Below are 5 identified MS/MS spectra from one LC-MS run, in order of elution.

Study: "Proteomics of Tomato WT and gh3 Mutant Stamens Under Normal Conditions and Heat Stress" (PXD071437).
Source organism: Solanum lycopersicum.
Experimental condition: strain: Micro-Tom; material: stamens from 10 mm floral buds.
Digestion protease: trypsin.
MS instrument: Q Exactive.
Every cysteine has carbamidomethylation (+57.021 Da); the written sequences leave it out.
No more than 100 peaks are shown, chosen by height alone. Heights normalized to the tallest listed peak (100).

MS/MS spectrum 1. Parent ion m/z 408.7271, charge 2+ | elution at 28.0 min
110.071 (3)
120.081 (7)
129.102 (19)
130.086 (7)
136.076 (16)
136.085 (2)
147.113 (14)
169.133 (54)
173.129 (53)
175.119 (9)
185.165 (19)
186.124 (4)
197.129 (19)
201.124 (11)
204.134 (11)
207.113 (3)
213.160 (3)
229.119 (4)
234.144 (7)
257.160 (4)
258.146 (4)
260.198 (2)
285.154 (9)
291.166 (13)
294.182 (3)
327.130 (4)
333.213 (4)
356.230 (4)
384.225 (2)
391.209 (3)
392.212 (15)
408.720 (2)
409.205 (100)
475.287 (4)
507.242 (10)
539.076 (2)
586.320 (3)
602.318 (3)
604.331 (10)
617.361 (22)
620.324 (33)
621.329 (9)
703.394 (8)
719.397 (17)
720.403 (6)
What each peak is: 129.102 [y1-H2O], 130.086 [y1-NH3], 147.113 [y1], 169.133 [a2], 185.165 [int. VL-CO], 186.124 [y2-H2O], 197.129 [b2], 201.124 [int. LD-CO], 204.134 [y2], 213.160 [int. VL], 229.119 [int. LD], 291.166 [y3], 392.212 [y4], 507.242 [y5], 602.318 [y6-H2O], 620.324 [y6], 621.329 [y6 iso1], 719.397 [y7], 720.403 [y7 iso1]
Suggested sequence: PVLDTSGK
Probability: 0.99
Lower-ranked matches: none

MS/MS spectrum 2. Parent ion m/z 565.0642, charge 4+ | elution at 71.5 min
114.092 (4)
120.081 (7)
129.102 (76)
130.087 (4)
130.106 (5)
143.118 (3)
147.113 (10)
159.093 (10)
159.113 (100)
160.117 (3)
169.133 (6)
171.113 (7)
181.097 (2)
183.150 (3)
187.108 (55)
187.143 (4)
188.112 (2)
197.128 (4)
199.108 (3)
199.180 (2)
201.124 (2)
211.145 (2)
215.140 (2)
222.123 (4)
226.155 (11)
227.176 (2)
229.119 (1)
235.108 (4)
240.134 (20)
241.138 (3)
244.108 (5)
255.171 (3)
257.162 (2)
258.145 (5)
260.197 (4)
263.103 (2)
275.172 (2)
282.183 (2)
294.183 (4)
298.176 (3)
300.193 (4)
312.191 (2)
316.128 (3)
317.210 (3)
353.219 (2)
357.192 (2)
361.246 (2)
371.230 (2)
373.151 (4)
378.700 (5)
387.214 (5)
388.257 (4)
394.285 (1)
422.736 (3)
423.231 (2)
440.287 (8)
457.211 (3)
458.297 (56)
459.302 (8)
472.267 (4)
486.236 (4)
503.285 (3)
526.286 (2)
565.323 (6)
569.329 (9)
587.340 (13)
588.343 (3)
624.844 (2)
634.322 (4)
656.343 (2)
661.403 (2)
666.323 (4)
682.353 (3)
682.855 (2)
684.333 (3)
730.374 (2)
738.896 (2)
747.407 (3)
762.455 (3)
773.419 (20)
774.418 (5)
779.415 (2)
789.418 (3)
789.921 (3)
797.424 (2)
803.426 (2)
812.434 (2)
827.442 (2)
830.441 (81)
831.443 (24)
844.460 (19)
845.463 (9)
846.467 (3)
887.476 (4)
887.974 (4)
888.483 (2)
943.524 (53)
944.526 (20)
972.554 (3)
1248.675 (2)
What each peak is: 120.081 [imm. F], 129.102 [y1-H2O], 130.087 [y1-NH3], 130.106 [y1-H2O iso1], 147.113 [y1], 240.134 [b2-H2O], 241.138 [b2-H2O iso1], 257.162 [y2-H2O], 258.145 [b2], 275.172 [y2], 298.176 [int. PVT], 371.230 [y3-NH3], 388.257 [y3], 422.736 [y7 2+], 457.211 [int. PLMD], 503.285 [y4], 526.286 [int. PVTLD], 569.329 [b10-H2O 2+], 624.844 [y10 2+], 634.322 [y5], 661.403 [b6-H2O], 682.353 [y11 2+], 682.855 [y11 2+ iso1], 730.374 [y6-NH3], 738.896 [y12 2+], 747.407 [y6], 762.455 [b7-H2O], 789.418 [y13 2+], 789.921 [y13 2+ iso1], 827.442 [y7-NH3], 830.441 [y14-NH3 2+], 844.460 [y7], 845.463 [y7 iso1], 846.467 [y7 iso2], 887.476 [y15 2+], 887.974 [y15 2+ iso1], 888.483 [y15 2+ iso2], 972.554 [y8], 1248.675 [y10]
Suggested sequence: EKPKPVTLDFEKPLMDLQK at M+1
Probability: 0.99
Lower-ranked matches: none

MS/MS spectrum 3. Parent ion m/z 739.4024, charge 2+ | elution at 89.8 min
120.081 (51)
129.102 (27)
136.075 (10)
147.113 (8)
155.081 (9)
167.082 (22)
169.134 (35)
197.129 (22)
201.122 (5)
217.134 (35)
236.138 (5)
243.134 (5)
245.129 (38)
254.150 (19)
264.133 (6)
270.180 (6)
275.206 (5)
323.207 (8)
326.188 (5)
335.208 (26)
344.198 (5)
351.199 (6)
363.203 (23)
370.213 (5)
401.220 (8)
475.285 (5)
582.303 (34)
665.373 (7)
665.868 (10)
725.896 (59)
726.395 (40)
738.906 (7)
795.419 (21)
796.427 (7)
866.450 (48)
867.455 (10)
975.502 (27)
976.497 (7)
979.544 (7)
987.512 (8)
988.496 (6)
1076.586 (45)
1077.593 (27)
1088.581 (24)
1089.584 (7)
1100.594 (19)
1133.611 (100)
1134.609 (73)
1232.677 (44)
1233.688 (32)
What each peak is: 120.081 [imm. F], 136.075 [imm. Y], 155.081 [int. GP], 169.134 [int. PV-CO], 197.129 [int. PV], 217.134 [a2], 245.129 [b2], 254.150 [int. PVG], 326.188 [b3-H2O], 344.198 [b3], 401.220 [b4], 582.303 [y4], 665.373 [y12 2+], 738.906 [precursor 2+], 795.419 [y6], 796.427 [y6 iso1], 866.450 [y7], 867.455 [y7 iso1], 979.544 [y8], 1076.586 [y9], 1077.593 [y9 iso1], 1133.611 [y10], 1134.609 [y10 iso1], 1232.677 [y11], 1233.688 [y11 iso1]
Suggested sequence: FPVGPIANVPYFR at M+1
Probability: 0.99
Lower-ranked matches: none

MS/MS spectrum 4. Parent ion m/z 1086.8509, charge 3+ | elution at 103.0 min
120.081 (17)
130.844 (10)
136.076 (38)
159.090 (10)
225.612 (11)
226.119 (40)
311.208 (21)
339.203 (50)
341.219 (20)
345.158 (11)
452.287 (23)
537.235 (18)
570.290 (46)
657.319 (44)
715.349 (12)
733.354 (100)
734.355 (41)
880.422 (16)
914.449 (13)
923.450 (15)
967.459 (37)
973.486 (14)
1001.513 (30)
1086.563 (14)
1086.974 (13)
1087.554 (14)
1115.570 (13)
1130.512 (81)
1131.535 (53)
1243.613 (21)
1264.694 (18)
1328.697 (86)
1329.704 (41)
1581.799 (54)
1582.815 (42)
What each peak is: 120.081 [imm. F], 136.076 [imm. Y], 159.090 [imm. W], 226.119 [int. PAG], 339.203 [int. GIPA], 345.158 [b3], 452.287 [int. PAGLI], 537.235 [y4], 715.349 [y6-H2O], 733.354 [y6], 734.355 [y6 iso1], 880.422 [y7], 967.459 [y8], 1001.513 [y18 2+], 1130.512 [y9], 1243.613 [y10], 1581.799 [y14], 1582.815 [y14 iso1]
Suggested sequence: GTWVSM[Oxidation]GVYSDGSYGIPAGLIYSFPVTCEK at M+1
Probability: 0.90
Lower-ranked matches: none

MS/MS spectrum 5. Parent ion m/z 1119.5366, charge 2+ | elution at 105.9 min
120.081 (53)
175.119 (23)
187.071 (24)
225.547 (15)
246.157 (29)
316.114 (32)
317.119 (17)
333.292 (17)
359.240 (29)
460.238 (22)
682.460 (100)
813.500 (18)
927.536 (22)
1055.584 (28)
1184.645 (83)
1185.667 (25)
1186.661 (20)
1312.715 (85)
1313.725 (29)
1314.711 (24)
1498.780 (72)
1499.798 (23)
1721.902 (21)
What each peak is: 120.081 [imm. F], 175.119 [y1], 187.071 [b2], 246.157 [y2], 316.114 [b3], 359.240 [y3], 682.460 [y6], 813.500 [y7], 927.536 [y8], 1184.645 [y10], 1312.715 [y11], 1313.725 [y11 iso1], 1498.780 [y12]
Suggested sequence: DAEFFEWQEQNMPLLLAR at M+1
Probability: 0.99
Lower-ranked matches: none